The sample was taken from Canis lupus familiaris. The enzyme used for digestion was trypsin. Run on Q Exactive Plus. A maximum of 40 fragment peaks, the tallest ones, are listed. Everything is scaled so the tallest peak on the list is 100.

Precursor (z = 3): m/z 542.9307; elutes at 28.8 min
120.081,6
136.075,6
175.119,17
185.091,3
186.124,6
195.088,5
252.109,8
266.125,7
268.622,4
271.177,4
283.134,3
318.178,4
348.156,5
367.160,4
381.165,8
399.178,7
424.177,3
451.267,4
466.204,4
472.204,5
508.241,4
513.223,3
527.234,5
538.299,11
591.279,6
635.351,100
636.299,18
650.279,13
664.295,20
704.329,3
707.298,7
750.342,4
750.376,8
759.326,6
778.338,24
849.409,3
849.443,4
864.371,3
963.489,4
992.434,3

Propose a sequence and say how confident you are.
AGHNFHNVDPSYLR
Match confidence: 0.99

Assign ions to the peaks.
m/z 120.081: F immonium
m/z 136.075: Y immonium
m/z 175.119: y1
m/z 185.091: internal-PS
m/z 195.088: internal-GH
m/z 252.109: internal-HN
m/z 266.125: b3
m/z 271.177: y2-NH3
m/z 318.178: y5(2+)
m/z 348.156: internal-PSY
m/z 399.178: internal-HNF
m/z 451.267: y3
m/z 466.204: internal-HNVD
m/z 513.223: internal-NFHN
m/z 527.234: b5
m/z 538.299: y4
m/z 635.351: y5
m/z 636.299: a6
m/z 664.295: b6
m/z 750.342: a7
m/z 750.376: y6
m/z 778.338: b7
m/z 849.443: y7
m/z 963.489: y8
m/z 992.434: b9